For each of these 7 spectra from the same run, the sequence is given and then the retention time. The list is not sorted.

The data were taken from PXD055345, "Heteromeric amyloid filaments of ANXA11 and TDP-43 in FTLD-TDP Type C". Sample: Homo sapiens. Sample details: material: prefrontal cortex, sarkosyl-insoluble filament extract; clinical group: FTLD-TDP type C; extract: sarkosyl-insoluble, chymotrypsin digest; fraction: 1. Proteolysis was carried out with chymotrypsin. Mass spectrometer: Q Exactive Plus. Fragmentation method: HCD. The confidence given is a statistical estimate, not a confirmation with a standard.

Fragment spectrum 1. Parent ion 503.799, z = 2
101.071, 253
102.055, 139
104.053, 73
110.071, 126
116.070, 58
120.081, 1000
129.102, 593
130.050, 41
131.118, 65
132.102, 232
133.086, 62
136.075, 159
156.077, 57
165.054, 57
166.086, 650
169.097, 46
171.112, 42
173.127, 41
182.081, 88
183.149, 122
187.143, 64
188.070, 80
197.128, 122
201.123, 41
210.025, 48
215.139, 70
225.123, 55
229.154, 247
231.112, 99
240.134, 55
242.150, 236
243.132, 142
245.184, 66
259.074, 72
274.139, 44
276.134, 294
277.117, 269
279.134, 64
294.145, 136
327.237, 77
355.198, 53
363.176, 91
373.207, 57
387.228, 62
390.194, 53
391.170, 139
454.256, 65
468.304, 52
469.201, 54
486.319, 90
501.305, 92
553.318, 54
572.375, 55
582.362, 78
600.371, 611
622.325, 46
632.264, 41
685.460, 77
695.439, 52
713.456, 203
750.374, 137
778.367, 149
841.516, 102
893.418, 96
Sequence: KVVSSVLQF, probability 0.99
Peaks accounted for: immonium F = 120.081, y1 = 166.086, b6 = 600.371, y2-H2O = 276.134, y2-NH3 = 277.117, immonium Q = 101.071, b5-H2O^2 = 242.150, b7 = 713.456, y2 = 294.145, b8 = 841.516, b5 = 501.305, b6-H2O = 582.362, a7 = 685.460, b3 = 327.237, internal-VVSS = 373.207, a6 = 572.375, b7-H2O = 695.439, internal-VSS = 274.139
tR = 79.9 min

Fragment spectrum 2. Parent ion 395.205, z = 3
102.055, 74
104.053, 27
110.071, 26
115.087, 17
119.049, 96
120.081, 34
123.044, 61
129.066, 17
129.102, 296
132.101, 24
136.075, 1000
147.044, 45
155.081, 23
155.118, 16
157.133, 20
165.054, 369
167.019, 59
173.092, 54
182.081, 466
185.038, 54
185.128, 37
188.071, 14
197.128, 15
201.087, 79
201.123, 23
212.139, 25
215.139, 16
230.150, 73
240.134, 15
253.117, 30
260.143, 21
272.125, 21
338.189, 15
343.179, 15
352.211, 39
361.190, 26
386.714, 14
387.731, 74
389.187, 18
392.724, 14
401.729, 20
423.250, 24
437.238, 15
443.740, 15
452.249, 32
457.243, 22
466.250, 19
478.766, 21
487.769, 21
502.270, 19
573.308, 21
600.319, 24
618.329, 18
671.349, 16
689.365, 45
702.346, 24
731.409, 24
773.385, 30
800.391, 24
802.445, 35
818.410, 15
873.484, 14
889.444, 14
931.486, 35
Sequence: TKMKEIAEAY, probability 0.99
Peaks accounted for: immonium Y = 136.075, y1 = 182.081, internal-AE = 201.087, immonium E = 102.055, b2 = 230.150, internal-AE-CO = 173.092, internal-IA = 185.128, b8 = 931.486, b7 = 802.445, y2 = 253.117, immonium M = 104.053, b3 = 361.190, b2-H2O = 212.139, b6 = 731.409, b5-H2O = 600.319, b8-H2O^2 = 457.243, internal-KM = 260.143, internal-AEA = 272.125, internal-IA-CO = 157.133, b7^2 = 401.729, b8^2 = 466.250, internal-MKEI = 502.270, b5 = 618.329, internal-MKE = 389.187, b3-H2O = 343.179, b7-H2O^2 = 392.724
tR = 34.0 min

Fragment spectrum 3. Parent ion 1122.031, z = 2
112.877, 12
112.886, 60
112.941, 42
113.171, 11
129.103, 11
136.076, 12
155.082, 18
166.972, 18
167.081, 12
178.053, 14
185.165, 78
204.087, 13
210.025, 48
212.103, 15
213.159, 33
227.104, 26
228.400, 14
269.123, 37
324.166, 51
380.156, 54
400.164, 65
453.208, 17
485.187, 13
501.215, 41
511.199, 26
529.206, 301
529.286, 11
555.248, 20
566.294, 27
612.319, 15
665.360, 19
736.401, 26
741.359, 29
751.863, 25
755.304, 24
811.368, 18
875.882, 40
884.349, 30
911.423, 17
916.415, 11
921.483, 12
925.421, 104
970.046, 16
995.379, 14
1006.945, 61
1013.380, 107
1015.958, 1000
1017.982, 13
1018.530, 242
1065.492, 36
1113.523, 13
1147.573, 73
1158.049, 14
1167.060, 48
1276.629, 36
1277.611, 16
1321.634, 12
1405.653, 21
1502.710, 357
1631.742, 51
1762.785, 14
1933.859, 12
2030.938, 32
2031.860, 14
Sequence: IVPGGGMEPEEEPGGAAVREVY, probability 0.99
Peaks accounted for: y20^2 = 1015.958, y14 = 1502.710, internal-PGGGME = 529.206, y10 = 1018.530, a2 = 185.165, y11 = 1147.573, internal-PGGGM = 400.164, y20-H2O^2 = 1006.945, y15 = 1631.742, internal-PGGG = 269.123, y12 = 1276.629, y21^2 = 1065.492, b2 = 213.159, b8 = 741.359, y4 = 566.294, y6 = 736.401, internal-EP = 227.104, y14^2 = 751.863, y13 = 1405.653, y5 = 665.360, internal-PG = 155.082, internal-PGG = 212.103, b7 = 612.319, y16 = 1762.785, precursor-NH3^2 = 1113.523, internal-EPEE = 485.187, y9 = 921.483, y19 = 1933.859, immonium Y = 136.076
tR = 76.7 min

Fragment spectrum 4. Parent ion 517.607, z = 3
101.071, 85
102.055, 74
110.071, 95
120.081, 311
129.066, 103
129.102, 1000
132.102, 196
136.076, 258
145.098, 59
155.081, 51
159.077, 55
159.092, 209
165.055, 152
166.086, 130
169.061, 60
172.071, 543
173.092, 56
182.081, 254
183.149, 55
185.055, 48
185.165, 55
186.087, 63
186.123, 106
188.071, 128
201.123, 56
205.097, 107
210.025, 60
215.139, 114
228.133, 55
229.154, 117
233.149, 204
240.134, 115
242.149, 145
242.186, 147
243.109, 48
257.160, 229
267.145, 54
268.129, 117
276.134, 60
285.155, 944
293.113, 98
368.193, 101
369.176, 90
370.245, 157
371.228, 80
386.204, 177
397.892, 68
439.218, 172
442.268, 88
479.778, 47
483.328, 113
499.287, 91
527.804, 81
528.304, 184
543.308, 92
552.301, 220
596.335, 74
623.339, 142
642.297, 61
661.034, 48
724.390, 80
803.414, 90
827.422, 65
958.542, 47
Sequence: AGKILNDDTALKEY, probability 0.99
Peaks accounted for: b3-H2O^2 = 120.081, immonium Y = 136.076, y1 = 182.081, b3 = 257.160, y4 = 552.301, y3 = 439.218, b4 = 370.245, y5 = 623.339, b3-NH3 = 240.134, b5 = 483.328, b2 = 129.066, y2-H2O = 293.113, internal-ALKE = 442.268, a2 = 101.071, y6 = 724.390, internal-LKE = 371.228, immonium E = 102.055, b8 = 827.422
tR = 54.1 min

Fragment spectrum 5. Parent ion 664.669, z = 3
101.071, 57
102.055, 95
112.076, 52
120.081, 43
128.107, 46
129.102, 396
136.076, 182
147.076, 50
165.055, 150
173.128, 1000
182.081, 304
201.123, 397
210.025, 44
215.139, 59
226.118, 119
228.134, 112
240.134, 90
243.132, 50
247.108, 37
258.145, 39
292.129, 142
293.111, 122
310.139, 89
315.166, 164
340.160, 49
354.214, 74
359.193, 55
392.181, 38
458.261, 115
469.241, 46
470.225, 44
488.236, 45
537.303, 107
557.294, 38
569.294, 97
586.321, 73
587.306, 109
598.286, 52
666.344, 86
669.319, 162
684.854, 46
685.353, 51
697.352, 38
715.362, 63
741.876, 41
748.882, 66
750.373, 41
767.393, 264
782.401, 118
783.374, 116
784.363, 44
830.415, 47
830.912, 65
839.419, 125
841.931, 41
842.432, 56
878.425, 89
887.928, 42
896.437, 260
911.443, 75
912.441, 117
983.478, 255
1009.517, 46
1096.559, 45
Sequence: SINPQKDEALETEKVQY, probability 0.99
Peaks accounted for: a2 = 173.128, b2 = 201.123, y1 = 182.081, y6 = 767.393, y7 = 896.437, b9 = 983.478, immonium Y = 136.076, b3 = 315.166, internal-PQKDEA = 669.319, y2-H2O = 292.129, y14^2 = 839.419, y2-NH3 = 293.111, internal-PQ = 226.118, b8 = 912.441, internal-TEKV = 458.261, internal-IN = 228.134, y4 = 537.303, immonium E = 102.055, internal-EK-H2O = 240.134, y2 = 310.139, y7-H2O = 878.425, y5 = 666.344, internal-PQK = 354.214, y14-NH3^2 = 830.912, internal-LE-CO = 215.139, immonium Q = 101.071, b15^2+i = 842.432, internal-TEK = 359.193, internal-PQKDE = 598.286, internal-LE = 243.132, internal-NPQ = 340.160, y14-H2O^2 = 830.415, internal-PQKD = 469.241, y8 = 1009.517, internal-ETEK = 488.236, b10 = 1096.559, y15-NH3^2 = 887.928, y6-NH3 = 750.373, b15^2 = 841.931, internal-EK = 258.145, y3-NH3 = 392.181
tR = 53.6 min

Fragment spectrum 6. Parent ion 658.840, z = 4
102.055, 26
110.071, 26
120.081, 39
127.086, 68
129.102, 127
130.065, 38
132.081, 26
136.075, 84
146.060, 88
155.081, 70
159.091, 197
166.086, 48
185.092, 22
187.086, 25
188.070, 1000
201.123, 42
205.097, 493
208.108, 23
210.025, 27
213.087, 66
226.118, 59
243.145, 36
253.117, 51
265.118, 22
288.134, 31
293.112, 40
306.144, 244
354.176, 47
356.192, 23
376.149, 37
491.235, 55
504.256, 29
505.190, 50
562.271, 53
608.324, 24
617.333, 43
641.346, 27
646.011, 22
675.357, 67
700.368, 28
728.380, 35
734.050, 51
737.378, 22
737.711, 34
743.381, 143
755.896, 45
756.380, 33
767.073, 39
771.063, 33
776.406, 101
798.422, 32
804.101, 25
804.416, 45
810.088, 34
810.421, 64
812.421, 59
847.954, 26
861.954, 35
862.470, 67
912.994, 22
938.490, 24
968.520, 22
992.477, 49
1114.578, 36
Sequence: GPAQHAISTEKIKAKYPDYEVTW, probability 0.99
Peaks accounted for: y1 = 205.097, y2 = 306.144, immonium W = 159.091, b20^3 = 743.381, b21^3 = 776.406, immonium Y = 136.075, b2 = 155.081, a2 = 127.086, b7 = 675.357, b16^2 = 862.470, internal-PD = 213.087, b22^3+i = 810.421, b3 = 226.118, y13-NH3^2 = 812.421, b5 = 491.235, b6 = 562.271, internal-PDYE = 505.190, b10 = 992.477, b4 = 354.176, b12^2 = 617.333, internal-IS = 201.123, internal-YE = 293.112, internal-YPD = 376.149, b20^2 = 1114.578, b22^3 = 810.088, y2-H2O = 288.134, b19^3 = 700.368, immonium E = 102.055, immonium H = 110.071, y1-H2O = 187.086, b12-H2O^2 = 608.324, b3-H2O = 208.108, b18^2 = 968.520, internal-YE-CO = 265.118, internal-PD-CO = 185.092, b18^3 = 646.011
tR = 70.5 min

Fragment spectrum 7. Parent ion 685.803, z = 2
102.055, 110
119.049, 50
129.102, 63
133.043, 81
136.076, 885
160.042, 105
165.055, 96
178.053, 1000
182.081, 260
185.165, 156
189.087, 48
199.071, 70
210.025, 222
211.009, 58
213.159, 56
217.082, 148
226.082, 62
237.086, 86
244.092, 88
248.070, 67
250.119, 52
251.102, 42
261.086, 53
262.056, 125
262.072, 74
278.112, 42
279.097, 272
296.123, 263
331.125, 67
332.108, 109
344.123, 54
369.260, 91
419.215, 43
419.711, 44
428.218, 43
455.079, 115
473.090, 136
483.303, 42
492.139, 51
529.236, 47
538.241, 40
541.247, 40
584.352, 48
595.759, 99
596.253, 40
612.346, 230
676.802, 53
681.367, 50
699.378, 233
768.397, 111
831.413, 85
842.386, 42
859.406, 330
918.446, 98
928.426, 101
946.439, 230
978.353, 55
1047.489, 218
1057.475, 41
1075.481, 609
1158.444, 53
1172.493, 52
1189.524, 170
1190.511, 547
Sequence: VLRNESC(+57.02)SENY, probability 0.99
Peaks accounted for: immonium Y = 136.076, b9 = 1075.481, b7 = 859.406, y2-NH3 = 279.097, y2 = 296.123, y1 = 182.081, b6 = 699.378, b8 = 946.439, b5 = 612.346, a9 = 1047.489, b10 = 1189.524, a2 = 185.165, internal-ES = 217.082, immonium E = 102.055, b8-H2O = 928.426, a8 = 918.446, b3 = 369.260, internal-NE = 244.092, a7 = 831.413, immonium C(cam) = 133.043, internal-ES-H2O = 199.071, internal-NES = 331.125, internal-SC(+57.02) = 248.070, internal-NE-H2O = 226.082, b2 = 213.159, y9 = 1158.444, precursor-H2O^2 = 676.802, b10-NH3 = 1172.493, b6-H2O = 681.367, internal-ES-CO = 189.087, a5 = 584.352, b9-H2O^2 = 529.236, b4 = 483.303, y2-H2O = 278.112, b7-NH3 = 842.386, b9-H2O = 1057.475, b9^2 = 538.241
tR = 22.0 min